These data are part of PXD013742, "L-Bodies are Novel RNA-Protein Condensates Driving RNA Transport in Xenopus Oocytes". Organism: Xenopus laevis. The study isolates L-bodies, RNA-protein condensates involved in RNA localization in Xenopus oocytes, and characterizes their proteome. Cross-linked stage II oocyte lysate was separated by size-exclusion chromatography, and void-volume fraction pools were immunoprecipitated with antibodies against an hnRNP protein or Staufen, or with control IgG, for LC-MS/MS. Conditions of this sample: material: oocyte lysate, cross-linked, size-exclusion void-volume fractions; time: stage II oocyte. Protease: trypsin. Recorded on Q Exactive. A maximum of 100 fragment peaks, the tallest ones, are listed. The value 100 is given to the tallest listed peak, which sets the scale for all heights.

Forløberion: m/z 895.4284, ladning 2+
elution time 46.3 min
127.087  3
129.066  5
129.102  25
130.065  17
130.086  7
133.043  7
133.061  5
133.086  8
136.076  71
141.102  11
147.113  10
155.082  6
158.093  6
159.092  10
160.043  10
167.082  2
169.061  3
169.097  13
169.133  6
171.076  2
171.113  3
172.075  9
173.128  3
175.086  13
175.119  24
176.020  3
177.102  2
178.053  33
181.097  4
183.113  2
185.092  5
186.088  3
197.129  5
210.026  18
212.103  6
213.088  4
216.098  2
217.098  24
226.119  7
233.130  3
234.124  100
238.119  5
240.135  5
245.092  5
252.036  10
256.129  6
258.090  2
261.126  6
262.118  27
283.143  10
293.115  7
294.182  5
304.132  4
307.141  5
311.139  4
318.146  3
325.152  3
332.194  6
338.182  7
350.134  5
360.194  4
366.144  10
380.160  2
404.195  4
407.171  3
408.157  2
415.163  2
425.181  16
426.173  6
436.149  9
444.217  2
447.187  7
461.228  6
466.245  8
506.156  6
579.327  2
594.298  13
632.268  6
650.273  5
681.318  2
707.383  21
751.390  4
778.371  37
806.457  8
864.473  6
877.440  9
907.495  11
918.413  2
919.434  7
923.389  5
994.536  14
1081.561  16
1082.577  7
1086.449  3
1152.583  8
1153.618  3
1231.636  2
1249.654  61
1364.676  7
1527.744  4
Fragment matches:
  234.12 a2
  136.08 Y immonium
  1249.65 y11
  262.12 b2
  175.12 y1
  707.38 y5
  425.18 b3
  1081.56 y9
  994.54 y8
  169.10 internal-PA
  594.30 y4
  907.50 y7
  141.10 internal-PA-CO
  283.14 internal-FY-CO
  1152.58 y10
  806.46 y6
  466.25 y3
  1364.68 y12
  447.19 internal-YDPA
  338.18 y2
  158.09 y1-NH3
  256.13 internal-PAS
  245.09 b2-NH3
  238.12 internal-PAS-H2O
  185.09 internal-DP-CO
  1527.74 y13
  311.14 internal-FY
  213.09 internal-DP
  407.17 b3-H2O
  1231.64 y11-H2O
  408.16 b3-NH3
Candidates:
  NFYDPASSTVLQQYR as its M+1 isotope [probable, 90%]
Chemical formula: C80H117N21O26
Theoretical neutral mass: 1787.8479 Da
Cleavages seen: 13 of 14
Order taken from the database: N1-F2